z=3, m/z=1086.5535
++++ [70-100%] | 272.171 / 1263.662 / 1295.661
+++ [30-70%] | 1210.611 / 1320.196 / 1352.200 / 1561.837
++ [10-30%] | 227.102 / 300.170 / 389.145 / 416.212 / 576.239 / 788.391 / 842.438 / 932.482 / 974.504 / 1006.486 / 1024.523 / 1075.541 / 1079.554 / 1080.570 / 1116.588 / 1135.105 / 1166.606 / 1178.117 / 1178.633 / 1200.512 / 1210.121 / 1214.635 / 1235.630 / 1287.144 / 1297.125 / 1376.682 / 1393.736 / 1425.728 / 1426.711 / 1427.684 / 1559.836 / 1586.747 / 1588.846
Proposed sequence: MSSTFIGNSTAIQELFKRISEQFTAM[Oxidation]FR with an M+1 precursor, very likely, 90%
PTMs: oxidation on M26; Elemental formula: C144H226N38O44S2; Theoretical neutral mass: 3255.6057 Da; Matched intensity: 38%; From protein: Tubulin beta-3 chain (Tubb3, Q9ERD7); Protein's organism: Mus musculus; Measured neutral mass: 3256.639 Da (M+1 peak); Order not shown by the fragments: M1-T4, G7-N8, T10-A11, I12-Q22, F23-R28
Marked peaks: 389.145 b4-18; 788.391 y6; 1080.570 y17^2; 1166.606 y19^2; 1210.121 y20^2; 1263.662 y22-64^2; 1287.144 y22-17^2; 1295.661 y22^2; 1320.196 y23-64^2; 1352.200 y23^2; 1393.736 y24-64^2; 1425.728 y24^2

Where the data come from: Material from Mus musculus was analysed. Sample details: genotype: wild type. Enzyme used for proteolysis: trypsin. Spectra were recorded on Q Exactive Plus using HCD fragmentation.